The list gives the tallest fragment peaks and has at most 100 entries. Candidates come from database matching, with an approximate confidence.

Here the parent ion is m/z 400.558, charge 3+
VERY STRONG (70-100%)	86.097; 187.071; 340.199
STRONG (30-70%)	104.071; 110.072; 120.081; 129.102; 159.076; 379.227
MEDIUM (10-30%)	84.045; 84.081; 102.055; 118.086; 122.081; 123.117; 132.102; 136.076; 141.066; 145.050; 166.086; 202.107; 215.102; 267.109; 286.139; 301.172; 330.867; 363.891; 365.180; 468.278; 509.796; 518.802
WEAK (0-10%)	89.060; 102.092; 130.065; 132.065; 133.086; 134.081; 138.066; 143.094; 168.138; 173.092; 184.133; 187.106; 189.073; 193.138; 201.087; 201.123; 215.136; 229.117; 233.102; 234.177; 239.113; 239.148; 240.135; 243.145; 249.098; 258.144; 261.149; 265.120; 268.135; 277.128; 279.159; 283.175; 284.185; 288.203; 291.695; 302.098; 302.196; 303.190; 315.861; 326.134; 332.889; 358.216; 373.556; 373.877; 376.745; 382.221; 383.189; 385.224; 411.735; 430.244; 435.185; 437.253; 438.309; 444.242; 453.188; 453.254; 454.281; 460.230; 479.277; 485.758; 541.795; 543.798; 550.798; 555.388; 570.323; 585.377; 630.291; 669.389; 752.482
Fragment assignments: 118.086 [y1+] | 265.120 [y2+] | 267.109 [b2+] | 453.188 [b3+] | 411.735 [b6++] | 468.278 [b7++] | 541.795 [b8++] | 201.123 [y2-CH4SO+] | 555.388 [y5-CH4SO+] | 249.098 [b2-H2O+] | 239.113 [a2+] | 379.227 [precursor-CH4SO+++] | 84.045 [imm. E-H2O] | 84.081 [imm. K-NH3] | 86.097 [imm. L/I] | 102.055 [imm. E] | 110.072 [imm. H]
ID: HEWKKLIM[+15.9949]V
P(correct): 99%
PTMs: oxidation on M8; Formula: C56H90N14O13S; Theoretical neutral mass: 1198.6533 Da; Intensity explained: 27%; Backbone bonds with an ion: 5 of 8; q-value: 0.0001; Source protein: Ribonuclease T2 (RNASET2, O00584); Protein's organism: Homo sapiens; Precursor neutral mass: 1198.652 Da

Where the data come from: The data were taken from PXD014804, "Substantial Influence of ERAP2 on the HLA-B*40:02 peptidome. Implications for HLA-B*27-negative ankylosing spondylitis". Origin (species): Homo sapiens. Digestion: none; peptides measured without protease treatment. Instrument: Q Exactive; fragmentation: HCD.